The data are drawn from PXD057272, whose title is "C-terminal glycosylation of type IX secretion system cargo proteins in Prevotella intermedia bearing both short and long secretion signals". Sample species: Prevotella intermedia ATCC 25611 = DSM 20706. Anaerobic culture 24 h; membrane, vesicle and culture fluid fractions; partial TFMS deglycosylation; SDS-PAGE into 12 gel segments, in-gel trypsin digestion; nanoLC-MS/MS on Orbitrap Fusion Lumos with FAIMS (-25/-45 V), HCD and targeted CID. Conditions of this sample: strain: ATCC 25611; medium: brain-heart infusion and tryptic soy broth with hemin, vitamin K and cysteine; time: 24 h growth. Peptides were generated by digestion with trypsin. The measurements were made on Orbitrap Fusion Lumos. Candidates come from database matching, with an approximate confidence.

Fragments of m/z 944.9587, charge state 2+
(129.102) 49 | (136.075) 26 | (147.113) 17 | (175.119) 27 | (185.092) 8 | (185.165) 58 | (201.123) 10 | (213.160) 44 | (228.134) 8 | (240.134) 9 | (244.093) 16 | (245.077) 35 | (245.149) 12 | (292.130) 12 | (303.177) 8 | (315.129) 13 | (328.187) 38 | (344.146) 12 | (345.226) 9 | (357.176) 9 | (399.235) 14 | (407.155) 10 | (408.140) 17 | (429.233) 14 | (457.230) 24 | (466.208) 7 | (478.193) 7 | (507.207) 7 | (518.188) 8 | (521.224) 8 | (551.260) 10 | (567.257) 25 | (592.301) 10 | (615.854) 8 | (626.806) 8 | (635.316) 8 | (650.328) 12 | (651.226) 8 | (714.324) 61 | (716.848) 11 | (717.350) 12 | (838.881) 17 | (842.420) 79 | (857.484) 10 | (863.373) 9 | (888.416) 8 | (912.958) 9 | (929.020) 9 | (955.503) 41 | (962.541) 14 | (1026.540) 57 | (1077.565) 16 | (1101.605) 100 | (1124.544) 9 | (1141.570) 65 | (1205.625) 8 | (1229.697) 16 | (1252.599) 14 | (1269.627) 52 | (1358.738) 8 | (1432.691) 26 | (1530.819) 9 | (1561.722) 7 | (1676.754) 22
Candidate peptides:
1. LVDEYQDAIKFTM(+31.99)QR	90%
Formula: C82H129N21O28S; Theoretical neutral mass: 1887.9037 Da; Mass error: -0.4 ppm; Explained intensity: 69%; Stretches of unproven order: none
Assigned peaks:
136.075 → immonium Y
175.119 → y1
185.165 → a2
213.160 → b2
244.093 → internal QD
245.077 → internal DE
292.130 → internal YQ
303.177 → y2
315.129 → internal QDA
328.187 → b3
344.146 → internal VDE
407.155 → internal YQD
408.140 → internal DEY
429.233 → a4
457.230 → b4
466.208 → y3
478.193 → internal YQDA
507.207 → internal VDEY
567.257 → y4
626.806 → y10-NH3++
635.316 → y10++
714.324 → y5
716.848 → y11++
717.350 → y11++ iso1
838.881 → y13++
842.420 → y6
863.373 → b7
888.416 → y14++
955.503 → y7
1026.540 → y8
1124.544 → y9-NH3
1141.570 → y9
1252.599 → y10-NH3
1269.627 → y10
1432.691 → y11
1561.722 → y12
1676.754 → y13